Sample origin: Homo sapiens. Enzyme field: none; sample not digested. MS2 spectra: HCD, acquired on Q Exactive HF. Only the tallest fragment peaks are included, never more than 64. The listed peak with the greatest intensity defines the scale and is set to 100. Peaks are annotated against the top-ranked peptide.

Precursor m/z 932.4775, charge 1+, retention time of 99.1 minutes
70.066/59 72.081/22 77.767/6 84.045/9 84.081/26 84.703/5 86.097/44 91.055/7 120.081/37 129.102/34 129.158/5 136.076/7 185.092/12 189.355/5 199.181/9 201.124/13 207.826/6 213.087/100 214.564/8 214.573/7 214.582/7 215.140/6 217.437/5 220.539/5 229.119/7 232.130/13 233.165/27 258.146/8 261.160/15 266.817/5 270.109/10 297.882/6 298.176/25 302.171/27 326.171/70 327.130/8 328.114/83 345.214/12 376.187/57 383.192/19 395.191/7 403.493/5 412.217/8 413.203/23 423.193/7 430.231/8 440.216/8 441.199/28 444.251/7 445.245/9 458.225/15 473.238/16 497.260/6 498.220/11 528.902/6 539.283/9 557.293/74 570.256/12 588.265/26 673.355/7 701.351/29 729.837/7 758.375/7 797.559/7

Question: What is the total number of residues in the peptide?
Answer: It contains 9 residues.

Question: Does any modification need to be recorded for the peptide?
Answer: The answer is no.

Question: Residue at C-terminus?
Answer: That is valine (V).

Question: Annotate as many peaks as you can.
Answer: 232.130 [y3+]; 345.214 [y4+]; 557.293 [y6+]; 261.160 [b2+]; 376.187 [b3+]; 473.238 [b4+]; 588.265 [b5+]; 701.351 [b6+]; 758.375 [b7+]; 539.283 [y6-H2O+]; 570.256 [b5-H2O+]; 233.165 [a2+]; 445.245 [a4+]; 673.355 [a6+]; 326.171 [LDP internal]; 328.114 [DPD internal]; 383.192 [PDIG internal]; 440.216 [PDIGG internal]; 441.199 [LDPD internal]; 70.066 [imm. P]; 72.081 [imm. V]; 86.097 [imm. L/I]; 120.081 [imm. F]

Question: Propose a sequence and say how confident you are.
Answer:
* FLDPDIGGV: 0.99

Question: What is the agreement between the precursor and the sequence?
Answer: Theory gives m/z 932.4724; the error is then +5.5 ppm.

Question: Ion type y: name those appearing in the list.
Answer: y3, y4 and y6.